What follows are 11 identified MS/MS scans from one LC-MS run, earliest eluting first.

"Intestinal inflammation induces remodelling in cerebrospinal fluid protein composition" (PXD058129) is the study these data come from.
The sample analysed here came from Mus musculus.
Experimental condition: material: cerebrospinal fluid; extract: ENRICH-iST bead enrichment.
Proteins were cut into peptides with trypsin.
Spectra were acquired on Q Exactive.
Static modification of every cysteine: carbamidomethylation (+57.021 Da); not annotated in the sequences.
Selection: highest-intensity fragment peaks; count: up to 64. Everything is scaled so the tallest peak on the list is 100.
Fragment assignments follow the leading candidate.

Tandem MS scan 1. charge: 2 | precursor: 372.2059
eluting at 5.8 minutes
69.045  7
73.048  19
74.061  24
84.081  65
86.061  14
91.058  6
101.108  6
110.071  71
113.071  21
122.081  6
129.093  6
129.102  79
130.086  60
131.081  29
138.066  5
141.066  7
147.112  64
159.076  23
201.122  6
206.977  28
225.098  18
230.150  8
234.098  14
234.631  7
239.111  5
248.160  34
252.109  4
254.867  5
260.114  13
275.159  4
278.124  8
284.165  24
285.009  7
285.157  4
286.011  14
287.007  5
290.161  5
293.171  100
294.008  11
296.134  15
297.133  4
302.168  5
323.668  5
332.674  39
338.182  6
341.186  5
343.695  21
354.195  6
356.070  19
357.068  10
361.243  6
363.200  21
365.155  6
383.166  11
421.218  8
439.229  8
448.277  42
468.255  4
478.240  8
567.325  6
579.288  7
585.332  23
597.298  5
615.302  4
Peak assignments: y1 = 147.11, y2 = 248.16, y3 = 361.24, y4 = 448.28, y5 = 585.33, y5++ = 293.17, y6++ = 343.70, b2 = 159.08, b3 = 296.13, b4 = 383.17, b6 = 597.30, y1-H2O = 129.10, y1-NH3 = 130.09, y2-H2O = 230.15, y5-H2O = 567.33, y5-H2O++ = 284.17, b2-H2O = 141.07, b3-H2O = 278.12, b4-H2O = 365.16, b5-H2O = 478.24, b6-H2O = 579.29, a2 = 131.08, precursor-H2O++ = 363.20, int. SL = 201.12, int. HS = 225.10, int. TH = 239.11, int. SLT = 302.17, int. HSL = 338.18, int. THSL = 439.23, T immonium = 74.06, K-NH3 immonium = 84.08, K immonium = 101.11, H immonium = 110.07
Rank 1: GTHSLTK - 0.99
Chemical formula: C31H54N10O11
Precursor neutral mass: 742.397 Da
Order taken from the database: none

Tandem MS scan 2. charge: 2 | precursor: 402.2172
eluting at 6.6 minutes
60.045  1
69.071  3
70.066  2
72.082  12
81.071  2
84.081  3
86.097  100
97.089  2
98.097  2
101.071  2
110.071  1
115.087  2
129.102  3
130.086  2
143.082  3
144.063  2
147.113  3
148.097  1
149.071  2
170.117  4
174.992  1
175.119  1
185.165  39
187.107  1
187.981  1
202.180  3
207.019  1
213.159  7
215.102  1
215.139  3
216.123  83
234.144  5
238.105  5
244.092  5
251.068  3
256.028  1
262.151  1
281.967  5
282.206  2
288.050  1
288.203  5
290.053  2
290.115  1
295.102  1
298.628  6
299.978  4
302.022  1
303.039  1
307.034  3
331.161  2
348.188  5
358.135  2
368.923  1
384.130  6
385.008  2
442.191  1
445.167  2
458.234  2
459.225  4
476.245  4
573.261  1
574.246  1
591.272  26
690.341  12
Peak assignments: y1 = 147.11, y2 = 234.14, y3 = 348.19, y4 = 476.25, y5 = 591.27, y6 = 690.34, b2 = 213.16, y1-H2O = 129.10, y1-NH3 = 130.09, y3-NH3 = 331.16, y4-H2O = 458.23, y5-H2O = 573.26, y5-NH3 = 574.25, a2 = 185.17, int. VD-CO = 187.11, int. VD = 215.10, int. DQ = 244.09, int. DQN = 358.14, int. DQNS = 445.17, S immonium = 60.05, V immonium = 72.08, K-NH3 immonium = 84.08, L/I immonium = 86.10, Q immonium = 101.07
Rank 1: IVDQNSK - 0.99
Chemical formula: C33H58N10O13
Precursor neutral mass: 802.420 Da
Order taken from the database: none

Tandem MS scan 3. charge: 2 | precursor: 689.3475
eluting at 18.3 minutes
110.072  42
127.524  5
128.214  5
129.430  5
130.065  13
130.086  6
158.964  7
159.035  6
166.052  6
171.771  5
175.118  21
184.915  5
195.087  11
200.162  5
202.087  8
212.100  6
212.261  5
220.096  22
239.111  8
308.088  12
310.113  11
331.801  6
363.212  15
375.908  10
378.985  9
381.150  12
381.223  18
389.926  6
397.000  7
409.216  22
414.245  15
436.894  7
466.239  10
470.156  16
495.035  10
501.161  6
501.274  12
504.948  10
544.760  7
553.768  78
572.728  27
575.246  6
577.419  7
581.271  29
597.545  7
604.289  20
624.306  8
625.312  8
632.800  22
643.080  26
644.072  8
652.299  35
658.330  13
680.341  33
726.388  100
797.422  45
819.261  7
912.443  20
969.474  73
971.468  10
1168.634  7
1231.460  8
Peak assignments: y1 = 175.12, y4 = 414.25, y5 = 501.27, y8 = 726.39, y9 = 797.42, y10 = 912.44, y11 = 969.47, y12++ = 553.77, y13++ = 604.29, y14++ = 632.80, b4 = 409.22, b5 = 466.24, b6 = 581.27, b7 = 652.30, y12-H2O++ = 544.76, a4 = 381.22, a7 = 624.31, precursor-H2O++ = 680.34, int. HG = 195.09, int. TH = 239.11, int. HGD = 310.11, int. HGDA = 381.15, H immonium = 110.07
Rank 1: LGTHGDAPGASPAAR - 0.99
Chemical formula: C57H92N20O20
Precursor neutral mass: 1376.680 Da
Order taken from the database: P8-A10, P12-A14

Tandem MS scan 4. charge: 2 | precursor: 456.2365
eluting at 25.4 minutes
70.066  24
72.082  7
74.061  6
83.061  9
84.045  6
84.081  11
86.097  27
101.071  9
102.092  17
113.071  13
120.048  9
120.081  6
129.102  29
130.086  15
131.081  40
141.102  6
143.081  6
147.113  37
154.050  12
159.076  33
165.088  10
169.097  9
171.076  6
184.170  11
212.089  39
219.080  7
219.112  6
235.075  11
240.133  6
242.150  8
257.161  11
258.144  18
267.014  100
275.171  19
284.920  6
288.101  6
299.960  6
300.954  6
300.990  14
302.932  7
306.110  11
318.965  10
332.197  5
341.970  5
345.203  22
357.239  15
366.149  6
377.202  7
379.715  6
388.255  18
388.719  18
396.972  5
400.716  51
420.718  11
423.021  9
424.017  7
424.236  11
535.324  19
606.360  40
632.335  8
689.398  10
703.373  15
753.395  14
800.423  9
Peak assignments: y1 = 147.11, y2 = 275.17, y3 = 388.26, y4 = 535.32, y5 = 606.36, y6 = 753.40, y6++ = 377.20, y7++ = 420.72, b2 = 159.08, b3 = 306.11, y1-H2O = 129.10, y1-NH3 = 130.09, y2-H2O = 257.16, y2-NH3 = 258.14, y6-CH4SO = 689.40, y6-CH4SO++ = 345.20, y7-CH4SO++ = 388.72, b3-H2O = 288.10, a2 = 131.08, precursor-CH4SO++ = 424.24, int. AFL = 332.20, int. M(ox)AF = 366.15, Q-NH3 immonium = 84.05, K-NH3 immonium = 84.08, L/I immonium = 86.10, Q immonium = 101.07, F immonium = 120.08
Rank 1: ASM(ox)AFLQK - 0.99
Chemical formula: C40H66N10O12S
Precursor neutral mass: 910.458 Da
Order taken from the database: none

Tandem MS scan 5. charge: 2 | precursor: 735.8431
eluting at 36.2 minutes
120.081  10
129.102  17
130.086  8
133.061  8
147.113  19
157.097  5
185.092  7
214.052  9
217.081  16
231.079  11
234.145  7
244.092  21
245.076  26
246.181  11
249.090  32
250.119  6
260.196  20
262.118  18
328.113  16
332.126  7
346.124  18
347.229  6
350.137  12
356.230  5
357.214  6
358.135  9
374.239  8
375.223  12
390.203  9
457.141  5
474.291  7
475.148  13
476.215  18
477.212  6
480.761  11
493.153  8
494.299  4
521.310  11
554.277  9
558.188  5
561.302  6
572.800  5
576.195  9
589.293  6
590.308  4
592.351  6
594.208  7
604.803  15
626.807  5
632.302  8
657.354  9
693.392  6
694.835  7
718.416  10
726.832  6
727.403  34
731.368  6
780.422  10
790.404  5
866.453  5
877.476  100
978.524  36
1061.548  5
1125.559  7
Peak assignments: y1 = 147.11, y2 = 246.18, y3 = 374.24, y4 = 521.31, y6 = 693.39, y7 = 780.42, y8 = 877.48, y9 = 978.52, y10 = 1125.56, b2 = 245.08, b3 = 346.12, b5 = 594.21, y1-H2O = 129.10, y1-NH3 = 130.09, y3-H2O = 356.23, y3-NH3 = 357.21, y9-H2O++ = 480.76, y10-H2O++ = 554.28, y11-H2O++ = 604.80, b3-H2O = 328.11, b4-H2O = 475.15, b5-H2O = 576.20, a2 = 217.08, precursor-H2O++ = 726.83, int. PS-CO = 157.10, int. PS = 185.09, int. TM(ox)-H2O = 231.08, int. TM(ox) = 249.09, int. TM(ox)T-H2O = 332.13, int. TM(ox)T = 350.14, int. PSTAFQ = 632.30, F immonium = 120.08
Rank 1: DETM(ox)TPSTAFQVK - 0.99
Chemical formula: C62H99N15O24S
Precursor neutral mass: 1469.672 Da
Order taken from the database: D1-E2, T8-A9

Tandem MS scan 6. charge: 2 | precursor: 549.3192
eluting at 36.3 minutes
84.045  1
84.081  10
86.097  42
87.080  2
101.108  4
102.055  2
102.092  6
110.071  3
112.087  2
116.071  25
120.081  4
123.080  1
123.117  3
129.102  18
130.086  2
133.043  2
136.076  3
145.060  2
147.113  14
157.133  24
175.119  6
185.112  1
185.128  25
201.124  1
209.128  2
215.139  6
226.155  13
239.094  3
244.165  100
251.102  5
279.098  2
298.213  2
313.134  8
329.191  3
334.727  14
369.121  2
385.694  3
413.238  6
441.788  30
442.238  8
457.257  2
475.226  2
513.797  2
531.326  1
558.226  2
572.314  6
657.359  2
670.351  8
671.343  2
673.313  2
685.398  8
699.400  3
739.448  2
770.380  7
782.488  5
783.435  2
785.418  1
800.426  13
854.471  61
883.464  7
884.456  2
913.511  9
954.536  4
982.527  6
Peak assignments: y1 = 147.11, y2 = 244.17, y5 = 572.31, y6 = 685.40, y7 = 800.43, y8 = 913.51, y8++ = 457.26, y9++ = 513.80, b2 = 185.13, b3 = 298.21, b4 = 413.24, b7 = 739.45, b8 = 854.47, y1-H2O = 129.10, y1-NH3 = 130.09, y2-H2O = 226.16, a2 = 157.13, int. DIGR = 442.24, K-NH3 immonium = 84.08, L/I immonium = 86.10, K immonium = 101.11, R-NH3 immonium = 112.09
Rank 1: ALLDIGRDPK - 0.99
Chemical formula: C48H84N14O15
Precursor neutral mass: 1096.624 Da
Order taken from the database: G6-R7

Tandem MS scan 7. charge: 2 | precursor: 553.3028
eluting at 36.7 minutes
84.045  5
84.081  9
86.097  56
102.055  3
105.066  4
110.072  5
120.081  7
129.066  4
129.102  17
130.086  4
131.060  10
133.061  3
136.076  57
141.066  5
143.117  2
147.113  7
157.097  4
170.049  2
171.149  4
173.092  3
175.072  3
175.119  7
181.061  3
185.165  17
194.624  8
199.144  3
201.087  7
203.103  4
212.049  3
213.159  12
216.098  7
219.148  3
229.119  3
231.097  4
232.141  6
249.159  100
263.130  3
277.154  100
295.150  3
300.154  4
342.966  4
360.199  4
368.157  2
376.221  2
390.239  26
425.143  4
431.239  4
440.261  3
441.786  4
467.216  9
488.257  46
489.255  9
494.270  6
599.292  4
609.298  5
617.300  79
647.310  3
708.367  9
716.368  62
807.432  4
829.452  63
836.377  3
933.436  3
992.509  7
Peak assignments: y1 = 175.12, y2 = 232.14, y3 = 360.20, y4 = 431.24, y5 = 488.26, y6 = 617.30, y7 = 716.37, y8 = 829.45, y9 = 992.51, b2 = 277.15, b3 = 390.24, y6-H2O = 599.29, a2 = 249.16, int. GA = 129.07, int. LV-CO = 185.17, int. LV = 213.16, int. VE = 229.12, int. YLV = 376.22, E-H2O immonium = 84.05, L/I immonium = 86.10, E immonium = 102.06, Y immonium = 136.08
Rank 1: LYLVEGAQGR - 0.99
Chemical formula: C49H80N14O15
Precursor neutral mass: 1104.591 Da
Order taken from the database: none

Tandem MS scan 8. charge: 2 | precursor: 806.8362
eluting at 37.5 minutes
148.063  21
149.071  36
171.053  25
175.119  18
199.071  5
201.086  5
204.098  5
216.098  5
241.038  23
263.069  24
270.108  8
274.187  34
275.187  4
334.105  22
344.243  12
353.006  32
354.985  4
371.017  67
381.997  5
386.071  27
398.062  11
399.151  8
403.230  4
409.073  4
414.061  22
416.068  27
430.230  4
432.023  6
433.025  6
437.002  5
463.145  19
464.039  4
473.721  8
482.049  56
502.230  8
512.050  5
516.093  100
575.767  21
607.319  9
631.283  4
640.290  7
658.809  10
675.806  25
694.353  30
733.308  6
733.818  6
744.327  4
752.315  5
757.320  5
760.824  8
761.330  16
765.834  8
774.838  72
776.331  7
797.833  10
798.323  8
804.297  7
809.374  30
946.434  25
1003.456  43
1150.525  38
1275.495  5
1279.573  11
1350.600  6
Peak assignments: y1 = 175.12, y2 = 274.19, y3 = 403.23, y5 = 607.32, y6 = 694.35, y7 = 809.37, y8 = 946.43, y8++ = 473.72, y9 = 1003.46, y9++ = 502.23, y10 = 1150.53, y10++ = 575.77, y11 = 1279.57, y11++ = 640.29, y12 = 1350.60, y12++ = 675.81, b2 = 263.07, b3 = 334.11, b4 = 463.15, b7 = 804.30, y11-H2O++ = 631.28, b2-CH4SO = 199.07, b3-CH4SO = 270.11, b4-CH4SO = 399.15, b12-CH4SO = 1275.50, precursor-CH4SO++ = 774.84, precursor-H2O++ = 797.83, precursor-NH3++ = 798.32
Rank 1: M(ox)DAEFGHDSGFEVR - 0.99
Chemical formula: C68H97N19O25S
Precursor neutral mass: 1611.658 Da
Order taken from the database: M1-D2, G10-F11

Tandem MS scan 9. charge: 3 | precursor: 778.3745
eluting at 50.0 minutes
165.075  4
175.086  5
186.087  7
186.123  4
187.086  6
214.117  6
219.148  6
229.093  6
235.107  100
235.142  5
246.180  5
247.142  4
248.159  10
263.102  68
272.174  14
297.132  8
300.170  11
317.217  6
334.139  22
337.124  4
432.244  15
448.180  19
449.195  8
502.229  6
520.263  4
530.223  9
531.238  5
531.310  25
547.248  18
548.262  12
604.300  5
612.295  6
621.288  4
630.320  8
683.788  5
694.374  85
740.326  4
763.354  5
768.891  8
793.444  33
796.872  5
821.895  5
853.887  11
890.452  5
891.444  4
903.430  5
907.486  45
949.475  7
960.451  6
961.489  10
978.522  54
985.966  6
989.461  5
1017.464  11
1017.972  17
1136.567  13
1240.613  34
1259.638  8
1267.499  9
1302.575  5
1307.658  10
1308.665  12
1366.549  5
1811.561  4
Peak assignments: y11 = 1267.50, y12 = 1366.55, y12++ = 683.79, y13++ = 740.33, y14++ = 796.87, y15++ = 853.89, y16++ = 903.43, y17++ = 960.45, y18++ = 1017.46, b2 = 300.17, y12-CH4SO = 1302.58, y15-CH4SO++ = 821.90, a2 = 272.17, y18++ isotope = 1017.97
Rank 1: LWNNVNLIVTSDHGM(ox)TQCSK - 0.90
Chemical formula: C98H157N29O33S2
Precursor neutral mass: 2332.102 Da
Order taken from the database: L1-W2, T10-K20

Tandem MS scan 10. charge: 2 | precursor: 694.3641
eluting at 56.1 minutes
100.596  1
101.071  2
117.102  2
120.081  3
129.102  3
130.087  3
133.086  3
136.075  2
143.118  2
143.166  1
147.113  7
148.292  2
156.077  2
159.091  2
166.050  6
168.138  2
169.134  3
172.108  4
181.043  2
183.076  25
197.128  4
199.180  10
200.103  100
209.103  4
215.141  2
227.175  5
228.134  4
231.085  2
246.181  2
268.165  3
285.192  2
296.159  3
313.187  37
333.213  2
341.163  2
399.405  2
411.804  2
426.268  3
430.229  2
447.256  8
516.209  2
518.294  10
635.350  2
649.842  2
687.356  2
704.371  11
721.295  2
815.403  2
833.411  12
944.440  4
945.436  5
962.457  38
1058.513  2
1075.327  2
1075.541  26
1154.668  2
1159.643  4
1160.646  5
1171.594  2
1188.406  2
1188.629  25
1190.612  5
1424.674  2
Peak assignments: y1 = 147.11, y2 = 246.18, y3 = 333.21, y4 = 447.26, y5 = 518.29, y6 = 704.37, y7 = 833.41, y8 = 962.46, y9 = 1075.54, y10 = 1188.63, b2 = 200.10, b3 = 313.19, b4 = 426.27, y1-H2O = 129.10, y1-NH3 = 130.09, y4-NH3 = 430.23, y7-H2O = 815.40, y8-H2O = 944.44, y8-NH3 = 945.44, y9-NH3 = 1058.51, y10-NH3 = 1171.59, y11-H2O++ = 649.84, b2-NH3 = 183.08, b3-NH3 = 296.16, a2 = 172.11, a3 = 285.19, int. LI-CO = 199.18, int. LI = 227.18, int. EEWA = 516.21, Q immonium = 101.07, W immonium = 159.09
Rank 1: AQLIEEWANSVK - 0.99
Chemical formula: C62H98N16O20
Precursor neutral mass: 1386.714 Da
Order taken from the database: A1-Q2

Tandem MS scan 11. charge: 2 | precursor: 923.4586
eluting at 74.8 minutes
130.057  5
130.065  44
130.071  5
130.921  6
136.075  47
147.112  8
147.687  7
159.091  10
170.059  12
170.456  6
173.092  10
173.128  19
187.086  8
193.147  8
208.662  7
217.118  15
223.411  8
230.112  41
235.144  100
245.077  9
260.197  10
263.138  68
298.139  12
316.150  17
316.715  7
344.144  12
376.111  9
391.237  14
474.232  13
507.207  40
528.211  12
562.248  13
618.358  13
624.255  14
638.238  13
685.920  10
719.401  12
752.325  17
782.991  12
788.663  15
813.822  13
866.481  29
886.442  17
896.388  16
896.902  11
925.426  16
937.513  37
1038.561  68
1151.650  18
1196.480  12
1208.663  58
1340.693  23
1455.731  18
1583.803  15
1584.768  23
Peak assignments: y1 = 147.11, y2 = 260.20, y3 = 391.24, y5 = 618.36, y6 = 719.40, y7 = 866.48, y8 = 937.51, y9 = 1038.56, y10 = 1151.65, y11 = 1208.66, y14 = 1583.80, b2 = 263.14, b4 = 507.21, b5 = 638.24, a2 = 235.14, int. TA = 173.09, int. ED = 245.08, int. VED = 344.14, Y immonium = 136.08
Rank 1: YVEDMGLTAFTNLMIK - 0.99
Chemical formula: C83H132N18O25S2
Precursor neutral mass: 1844.903 Da
Order taken from the database: Y1-V2, E3-D4, N12-L13